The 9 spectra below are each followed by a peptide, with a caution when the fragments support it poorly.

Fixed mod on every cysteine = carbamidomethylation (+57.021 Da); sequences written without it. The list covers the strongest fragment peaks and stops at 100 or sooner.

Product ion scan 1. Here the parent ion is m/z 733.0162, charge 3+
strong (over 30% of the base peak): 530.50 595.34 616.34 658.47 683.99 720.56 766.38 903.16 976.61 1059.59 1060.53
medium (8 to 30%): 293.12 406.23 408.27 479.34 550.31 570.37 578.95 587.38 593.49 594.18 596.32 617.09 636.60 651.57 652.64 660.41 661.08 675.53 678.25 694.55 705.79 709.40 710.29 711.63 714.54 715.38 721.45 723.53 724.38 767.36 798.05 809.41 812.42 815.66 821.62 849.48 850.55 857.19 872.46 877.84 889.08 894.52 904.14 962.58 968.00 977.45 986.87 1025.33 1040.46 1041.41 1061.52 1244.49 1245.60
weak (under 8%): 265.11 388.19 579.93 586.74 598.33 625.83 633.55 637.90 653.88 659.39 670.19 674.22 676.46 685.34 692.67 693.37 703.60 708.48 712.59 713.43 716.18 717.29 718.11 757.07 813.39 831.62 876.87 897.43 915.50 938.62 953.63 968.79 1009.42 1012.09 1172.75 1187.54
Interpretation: FPFYEQLDFGWGNPSHVR picked at isotope +1
Posterior probability: 99%
Other possibilities: none in contention
PTMs: none; Cleavages seen: 13 of 17; Precursor neutral mass: 2196.027 Da (M+1 peak); Order not shown by the fragments: P14-R18
Annotation: 578.95 = y10++ | 594.18 = b9++ | 595.34 = y5 | 596.32 = y5 iso1 | 636.60 = y11++ | 651.57 = y16+++ | 683.99 = y17+++ or y12-H2O++ | 709.40 = y6 | 757.07 = y13++ | 766.38 = y7 | 767.36 = y7 iso1 | 812.42 = b6 | 821.62 = y14++ | 903.16 = y15++ | 976.61 = y16++ | 1009.42 = y9 | 1025.33 = y17++ | 1040.46 = b8 | 1041.41 = b8 iso1 | 1187.54 = b9 | 1244.49 = b10

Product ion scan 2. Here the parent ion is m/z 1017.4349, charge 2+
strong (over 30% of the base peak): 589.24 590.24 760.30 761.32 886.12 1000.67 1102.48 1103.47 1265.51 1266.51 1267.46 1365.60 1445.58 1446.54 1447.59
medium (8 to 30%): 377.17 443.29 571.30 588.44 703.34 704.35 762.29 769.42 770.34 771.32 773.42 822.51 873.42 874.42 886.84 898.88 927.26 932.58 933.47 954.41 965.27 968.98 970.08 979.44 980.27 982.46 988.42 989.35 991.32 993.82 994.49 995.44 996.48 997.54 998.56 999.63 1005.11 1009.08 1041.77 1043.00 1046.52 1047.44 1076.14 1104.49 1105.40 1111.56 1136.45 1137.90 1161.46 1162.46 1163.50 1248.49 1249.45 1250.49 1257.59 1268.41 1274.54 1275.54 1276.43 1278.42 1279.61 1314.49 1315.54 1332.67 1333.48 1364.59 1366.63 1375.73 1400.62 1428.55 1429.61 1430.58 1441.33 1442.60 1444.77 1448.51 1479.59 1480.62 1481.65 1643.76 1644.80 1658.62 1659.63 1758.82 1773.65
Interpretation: IYDYDVYNDLGNPDN[Deamidated]DK
Posterior probability: 60%
Other possibilities: IYDYDVYNDLGN[Deamidated]PDNDK - 35%
The fragments leave the site open.
Precursor neutral mass: 2032.855 Da
Annotation (best match): 377.17 = y3 | 589.24 = y5 | 590.24 = y5 iso1 | 703.34 = y6 | 760.30 = y7 | 769.42 = b6 | 873.42 = y8 | 874.42 = y8 iso1 | 988.42 = y9 | 1046.52 = b8 | 1047.44 = b8 iso1 | 1102.48 = y10 | 1161.46 = b9 | 1248.49 = y11-NH3 | 1249.45 = y11-NH3 iso1 | 1257.59 = b10-NH3 | 1265.51 = y11 | 1274.54 = b10 | 1364.59 = y12 | 1428.55 = b12-NH3 | 1445.58 = b12 | 1479.59 = y13

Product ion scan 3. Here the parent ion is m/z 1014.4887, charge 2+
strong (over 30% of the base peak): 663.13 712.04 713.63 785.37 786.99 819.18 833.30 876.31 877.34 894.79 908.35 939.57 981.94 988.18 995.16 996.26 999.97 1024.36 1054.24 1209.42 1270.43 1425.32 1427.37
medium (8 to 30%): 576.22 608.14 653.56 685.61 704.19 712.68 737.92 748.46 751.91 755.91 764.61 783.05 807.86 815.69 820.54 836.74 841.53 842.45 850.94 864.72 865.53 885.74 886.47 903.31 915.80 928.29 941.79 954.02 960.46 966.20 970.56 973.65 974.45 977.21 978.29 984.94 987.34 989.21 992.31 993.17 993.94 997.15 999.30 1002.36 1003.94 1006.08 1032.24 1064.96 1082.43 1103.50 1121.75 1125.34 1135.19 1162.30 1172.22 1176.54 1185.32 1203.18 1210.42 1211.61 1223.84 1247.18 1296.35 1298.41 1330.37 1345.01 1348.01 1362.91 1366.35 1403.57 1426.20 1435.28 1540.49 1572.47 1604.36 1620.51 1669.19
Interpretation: VIDQFN[Deamidated]TWFGGVSSVQDK
Posterior probability: 85%
Other possibilities: none in contention
PTMs: deamidation on N6; Cleavages seen: 8 of 17; Precursor neutral mass: 2026.963 Da; Order not shown by the fragments: V1-I2, N6-T7, W8-F9, G10-V12, S14-K18
Annotation: 576.22 = y5 | 663.13 = y6 | 713.63 = y13++ | 786.99 = y14++ | 819.18 = b7 or y8 | 850.94 = y15++ | 876.31 = y9 | 908.35 = y16++ | 977.21 = a8 | 987.34 = b8-H2O | 988.18 = b8-NH3 | 989.21 = b8-NH3 iso1 | 1209.42 = y11 | 1210.42 = y11 iso1 | 1425.32 = y13 | 1426.20 = y13 iso1 | 1572.47 = y14 | 1620.51 = b15-H2O

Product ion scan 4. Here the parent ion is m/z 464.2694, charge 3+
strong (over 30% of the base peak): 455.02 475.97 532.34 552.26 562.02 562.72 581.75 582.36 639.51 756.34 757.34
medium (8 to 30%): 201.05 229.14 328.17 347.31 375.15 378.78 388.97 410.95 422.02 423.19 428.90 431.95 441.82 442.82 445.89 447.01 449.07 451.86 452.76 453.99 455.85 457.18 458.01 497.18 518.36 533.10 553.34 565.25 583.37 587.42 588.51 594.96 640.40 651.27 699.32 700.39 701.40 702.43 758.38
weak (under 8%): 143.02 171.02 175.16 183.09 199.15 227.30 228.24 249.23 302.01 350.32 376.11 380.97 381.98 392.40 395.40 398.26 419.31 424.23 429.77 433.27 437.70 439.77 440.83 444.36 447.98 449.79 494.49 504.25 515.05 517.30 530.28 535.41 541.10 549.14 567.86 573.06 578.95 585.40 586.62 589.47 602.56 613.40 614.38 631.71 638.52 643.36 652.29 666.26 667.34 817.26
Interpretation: unassigned
Precursor neutral mass: 1389.786 Da

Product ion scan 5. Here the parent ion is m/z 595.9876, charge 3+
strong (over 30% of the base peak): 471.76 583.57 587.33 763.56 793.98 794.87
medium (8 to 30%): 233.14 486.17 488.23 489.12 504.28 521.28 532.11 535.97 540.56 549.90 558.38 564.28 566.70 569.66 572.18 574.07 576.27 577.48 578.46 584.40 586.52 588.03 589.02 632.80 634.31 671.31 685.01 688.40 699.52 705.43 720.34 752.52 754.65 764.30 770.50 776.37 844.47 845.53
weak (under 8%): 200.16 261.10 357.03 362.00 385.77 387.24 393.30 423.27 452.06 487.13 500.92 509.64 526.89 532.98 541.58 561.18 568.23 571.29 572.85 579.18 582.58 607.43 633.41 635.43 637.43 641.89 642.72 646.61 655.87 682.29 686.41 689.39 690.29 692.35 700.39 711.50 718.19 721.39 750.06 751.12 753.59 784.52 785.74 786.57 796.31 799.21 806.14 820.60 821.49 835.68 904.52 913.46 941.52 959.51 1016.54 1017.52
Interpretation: FLKDEHGN[Deamidated]GVTTVVLR
Posterior probability: 98%
Other possibilities: none in contention
PTMs: deamidation on N8; Cleavages seen: 10 of 15; Precursor neutral mass: 1784.941 Da; Order not shown by the fragments: F1-L2, G9-V10, T12-V13, V14-R16
Annotation: 233.14 = a2 | 261.10 = b2 | 387.24 = y3 | 471.76 = b8++ | 486.17 = y4 or b4-H2O | 504.28 = b4 | 549.90 = b10++ | 577.48 = y11++ | 587.33 = y5 | 671.31 = y6-NH3 | 688.40 = y6 | 689.39 = y6 iso1 | 699.52 = y13++ | 763.56 = y14++ | 770.50 = b6 or y7-NH3 | 844.47 = y8 | 845.53 = y8 iso1 | 959.51 = y9 | 1016.54 = y10

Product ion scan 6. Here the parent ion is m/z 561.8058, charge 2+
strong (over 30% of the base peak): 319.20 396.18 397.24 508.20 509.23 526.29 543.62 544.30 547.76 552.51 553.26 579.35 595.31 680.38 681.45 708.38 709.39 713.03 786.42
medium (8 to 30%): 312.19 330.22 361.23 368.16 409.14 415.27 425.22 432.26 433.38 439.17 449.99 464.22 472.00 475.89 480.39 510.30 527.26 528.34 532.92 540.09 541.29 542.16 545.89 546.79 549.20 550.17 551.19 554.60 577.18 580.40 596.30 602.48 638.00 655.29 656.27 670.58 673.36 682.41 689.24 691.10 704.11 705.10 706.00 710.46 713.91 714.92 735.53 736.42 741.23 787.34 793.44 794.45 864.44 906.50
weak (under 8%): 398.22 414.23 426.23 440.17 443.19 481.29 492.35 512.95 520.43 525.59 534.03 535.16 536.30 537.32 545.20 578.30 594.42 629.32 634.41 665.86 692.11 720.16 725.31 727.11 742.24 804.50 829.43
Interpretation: ESLLTFIN[Deamidated]GK
Posterior probability: 95%
Other possibilities: none in contention
PTMs: deamidation on N8; Cleavages seen: 6 of 9; Precursor neutral mass: 1121.597 Da; Order not shown by the fragments: E1-S2, N8-K10
Annotation: 312.19 = b3-H2O | 319.20 = y3 | 330.22 = b3 | 414.23 = y4-H2O | 415.27 = a4 or y4-NH3 | 425.22 = b4-H2O | 432.26 = y4 | 433.38 = y4 iso1 | 443.19 = b4 | 526.29 = b5-H2O | 544.30 = b5 | 545.20 = b5 iso1 | 552.51 = precursor-H2O++ | 579.35 = y5 | 580.40 = y5 iso1 | 673.36 = b6-H2O | 680.38 = y6 | 681.45 = y6 iso1 | 786.42 = b7-H2O | 787.34 = b7-H2O iso1 | 793.44 = y7 | 794.45 = y7 iso1 | 804.50 = b7 | 906.50 = y8

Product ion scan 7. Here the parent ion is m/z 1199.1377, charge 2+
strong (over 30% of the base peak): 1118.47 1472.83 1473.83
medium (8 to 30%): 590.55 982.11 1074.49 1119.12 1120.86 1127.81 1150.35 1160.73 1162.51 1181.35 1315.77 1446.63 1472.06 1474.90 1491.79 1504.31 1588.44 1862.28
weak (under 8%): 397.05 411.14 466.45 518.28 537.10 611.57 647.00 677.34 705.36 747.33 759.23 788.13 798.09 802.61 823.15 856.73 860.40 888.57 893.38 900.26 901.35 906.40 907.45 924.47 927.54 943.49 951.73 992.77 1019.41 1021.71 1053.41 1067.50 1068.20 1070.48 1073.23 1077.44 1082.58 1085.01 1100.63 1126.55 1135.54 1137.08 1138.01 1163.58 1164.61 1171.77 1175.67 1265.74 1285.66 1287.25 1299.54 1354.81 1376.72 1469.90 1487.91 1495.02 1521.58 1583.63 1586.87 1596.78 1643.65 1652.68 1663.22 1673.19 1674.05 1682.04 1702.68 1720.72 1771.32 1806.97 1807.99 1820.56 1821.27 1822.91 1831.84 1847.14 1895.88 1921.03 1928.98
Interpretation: TSQM[Oxidation]IFSIPELIETISAGTTLK picked at isotope +1
Posterior probability: 30%
Other possibilities: none in contention
Precursor neutral mass: 2396.261 Da (M+1 peak)
Annotation: 590.55 = y6 | 677.34 = y7 | 906.40 = b8-H2O | 907.45 = b8-NH3 | 924.47 = b8 | 1021.71 = b9 | 1150.35 = b10 | 1376.72 = b12 | 1472.83 = y14 | 1473.83 = y14 iso1 | 1487.91 = b13-H2O | 1806.97 = b16

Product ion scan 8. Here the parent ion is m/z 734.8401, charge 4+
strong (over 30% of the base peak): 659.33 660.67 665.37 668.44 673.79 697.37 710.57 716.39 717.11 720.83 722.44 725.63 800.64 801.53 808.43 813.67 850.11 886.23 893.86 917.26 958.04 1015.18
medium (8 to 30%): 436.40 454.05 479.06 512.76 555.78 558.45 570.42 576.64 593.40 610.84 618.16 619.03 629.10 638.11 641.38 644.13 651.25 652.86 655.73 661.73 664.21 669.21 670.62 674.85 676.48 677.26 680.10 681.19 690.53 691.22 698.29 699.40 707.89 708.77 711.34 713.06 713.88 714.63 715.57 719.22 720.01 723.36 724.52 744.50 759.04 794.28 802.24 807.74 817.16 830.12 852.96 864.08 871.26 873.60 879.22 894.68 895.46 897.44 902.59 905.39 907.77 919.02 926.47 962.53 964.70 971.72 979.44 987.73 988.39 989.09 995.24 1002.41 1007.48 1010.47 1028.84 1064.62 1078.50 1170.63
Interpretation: GHSYSEM[Oxidation]VNESVIEAVDSLNPFMHAR picked at isotope +1
Posterior probability: 65%
Other possibilities: none in contention
Precursor neutral mass: 2935.331 Da (M+1 peak)
Annotation: 725.63 = b13++ | 800.64 = y14++ | 808.43 = b7 | 850.11 = y15++ | 893.86 = y16++ | 958.04 = y17++ | 1015.18 = y18++ | 1064.62 = y19++

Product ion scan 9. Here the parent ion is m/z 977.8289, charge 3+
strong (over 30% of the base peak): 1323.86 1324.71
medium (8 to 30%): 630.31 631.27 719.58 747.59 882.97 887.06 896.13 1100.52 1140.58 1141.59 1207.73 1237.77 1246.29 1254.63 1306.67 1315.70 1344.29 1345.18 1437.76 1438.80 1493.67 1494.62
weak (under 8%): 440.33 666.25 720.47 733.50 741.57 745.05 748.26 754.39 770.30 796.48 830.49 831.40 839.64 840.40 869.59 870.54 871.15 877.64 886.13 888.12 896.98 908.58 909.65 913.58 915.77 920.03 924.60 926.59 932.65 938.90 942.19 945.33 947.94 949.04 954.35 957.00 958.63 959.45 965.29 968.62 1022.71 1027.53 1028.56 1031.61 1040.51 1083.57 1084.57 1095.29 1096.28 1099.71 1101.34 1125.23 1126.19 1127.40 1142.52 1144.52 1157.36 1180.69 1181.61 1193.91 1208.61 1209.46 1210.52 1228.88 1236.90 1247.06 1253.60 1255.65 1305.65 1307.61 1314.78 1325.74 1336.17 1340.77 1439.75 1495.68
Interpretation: NGIPYHPLHDEGYPSIGDVQSTLPVPK picked at isotope +1
Posterior probability: 99%
Other possibilities: none in contention
PTMs: none; Cleavages seen: 12 of 26; Precursor neutral mass: 2930.465 Da (M+1 peak); Order not shown by the fragments: N1-I3, P4-D10, E11-Y13, S21-L23, P24-V25, P26-K27
Annotation: 440.33 = y4 | 719.58 = y14++ | 741.57 = y7 | 747.59 = b13++ | 869.59 = y8 | 882.97 = y24+++ | 887.06 = b16-H2O++ | 896.13 = b16++ | 968.62 = y9 | 1083.57 = y10 | 1084.57 = y10 iso1 | 1140.58 = y11 | 1141.59 = y11 iso1 | 1144.52 = b10 | 1246.29 = b23++ | 1253.60 = y12 | 1323.86 = y24++ | 1340.77 = y13 | 1344.29 = b25++ | 1437.76 = y14 | 1438.80 = y14 iso1 | 1493.67 = b13 | 1494.62 = b13 iso1

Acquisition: Source species: Ceratopteris richardii. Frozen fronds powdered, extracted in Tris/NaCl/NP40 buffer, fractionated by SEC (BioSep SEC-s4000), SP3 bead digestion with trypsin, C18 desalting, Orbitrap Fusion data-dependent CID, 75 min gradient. Proteins were cut into peptides with trypsin. The experiment used Orbitrap Fusion as its mass spectrometer. Fragments were measured at unit resolution, so match them within 0.5 m/z.